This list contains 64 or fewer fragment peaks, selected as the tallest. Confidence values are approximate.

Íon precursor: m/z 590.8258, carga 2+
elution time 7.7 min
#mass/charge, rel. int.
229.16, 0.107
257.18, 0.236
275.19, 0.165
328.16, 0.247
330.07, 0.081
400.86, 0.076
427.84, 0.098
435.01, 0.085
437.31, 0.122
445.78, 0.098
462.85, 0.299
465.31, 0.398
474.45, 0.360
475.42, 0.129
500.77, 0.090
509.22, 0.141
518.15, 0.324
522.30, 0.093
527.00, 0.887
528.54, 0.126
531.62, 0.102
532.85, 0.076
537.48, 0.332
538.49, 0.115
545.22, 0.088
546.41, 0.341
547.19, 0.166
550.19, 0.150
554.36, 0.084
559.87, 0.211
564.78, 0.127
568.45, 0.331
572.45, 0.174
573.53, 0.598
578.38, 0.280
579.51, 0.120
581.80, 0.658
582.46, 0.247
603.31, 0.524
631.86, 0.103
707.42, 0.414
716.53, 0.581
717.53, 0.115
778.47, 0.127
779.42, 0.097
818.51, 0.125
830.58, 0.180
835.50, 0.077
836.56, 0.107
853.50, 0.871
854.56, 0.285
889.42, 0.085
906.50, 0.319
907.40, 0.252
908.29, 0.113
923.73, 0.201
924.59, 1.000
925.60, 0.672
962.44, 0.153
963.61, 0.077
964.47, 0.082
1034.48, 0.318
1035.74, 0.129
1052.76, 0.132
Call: [+57.0215]-AQAHIEAGAKK
Certainty: probable, 85%
Not ruled out: none of these [unlikely, 15%]
Mods: carbamidomethylation on the N-terminus
Chemical formula: C50H85N17O16
Share of listed intensity explained: 62%
Bond coverage: 9 of 10
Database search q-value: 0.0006
Observed mass: 1179.637 Da
Residues the ladder does not order: G8-A9
Labelled peaks:
- 275.19: y_2
- 474.45: y_5
- 603.31: y_6
- 716.53: y_7
- 853.50: y_8
- 924.59: y_9
- 462.85: y_9++
- 1052.76: y_10
- 527.00: y_10++
- 257.18: b_2
- 328.16: b_3
- 465.31: b_4
- 578.38: b_5
- 707.42: b_6
- 778.47: b_7
- 906.50: b_9
- 1034.48: b_10
- 836.56: y_8-NH3
- 818.51: b_8-NH3
- 889.42: b_9-NH3
- 229.16: a_2
- 437.31: a_4
- 581.80: parent-H2O++
- 475.42: y_5 isotope
- 579.51: b_5 isotope
- 717.53: y_7 isotope
- 854.56: y_8 isotope
- 925.60: y_9 isotope

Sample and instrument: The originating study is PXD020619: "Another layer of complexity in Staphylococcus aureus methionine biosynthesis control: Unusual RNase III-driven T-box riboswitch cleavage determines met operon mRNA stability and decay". The analysed material came from Staphylococcus aureus subsp. aureus str. Newman. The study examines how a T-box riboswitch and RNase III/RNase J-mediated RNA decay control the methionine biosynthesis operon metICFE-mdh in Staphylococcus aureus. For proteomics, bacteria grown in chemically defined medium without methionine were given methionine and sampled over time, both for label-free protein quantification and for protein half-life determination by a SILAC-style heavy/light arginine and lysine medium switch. The sample: strain: Newman; material: cells; medium: chemically defined medium without methionine; treatment: methionine addition after methionine deprivation; dose: 10 mM methionine; time: 240 min after methionine addition; method: Orbitrap Elite, label-free. Protein cleavage by trypsin. Fragmentation used: CID. Fragments were measured at unit resolution, so match them within 0.5 m/z.